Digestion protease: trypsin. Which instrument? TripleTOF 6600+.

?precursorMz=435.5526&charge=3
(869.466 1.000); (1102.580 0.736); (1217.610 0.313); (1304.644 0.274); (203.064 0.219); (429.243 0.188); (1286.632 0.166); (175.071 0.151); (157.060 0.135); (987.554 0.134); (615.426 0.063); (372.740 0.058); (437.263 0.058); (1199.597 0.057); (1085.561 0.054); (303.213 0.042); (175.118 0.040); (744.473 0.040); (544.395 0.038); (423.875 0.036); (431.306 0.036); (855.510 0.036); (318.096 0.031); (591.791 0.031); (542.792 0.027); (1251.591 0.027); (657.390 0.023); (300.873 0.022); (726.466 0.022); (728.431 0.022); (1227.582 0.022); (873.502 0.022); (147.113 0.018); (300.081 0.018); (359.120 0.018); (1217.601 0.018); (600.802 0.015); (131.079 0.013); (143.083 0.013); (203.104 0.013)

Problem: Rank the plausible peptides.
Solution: SDDNEEALKKR, confident

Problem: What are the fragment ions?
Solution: 175.071 is a2, 175.118 is y1, 203.064 is b2, 300.081 is b3-H2O, 303.213 is y2, 318.096 is b3, 359.120 is DNE internal, 372.740 is y6^2, 431.306 is y3, 437.263 is y7^2, 542.792 is y9-H2O^2, 544.395 is y4, 600.802 is y10-NH3^2, 615.426 is y5, 726.466 is y6-H2O, 744.473 is y6, 855.510 is y7-H2O, 873.502 is y7, 987.554 is y8, 1085.561 is y9-NH3, 1102.580 is y9, 1199.597 is y10-H2O, 1217.610 is y10, 1304.644 is parent

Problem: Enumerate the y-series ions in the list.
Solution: y1, y2, y3, y4, y5, y6, y7, y8, y9 and y10.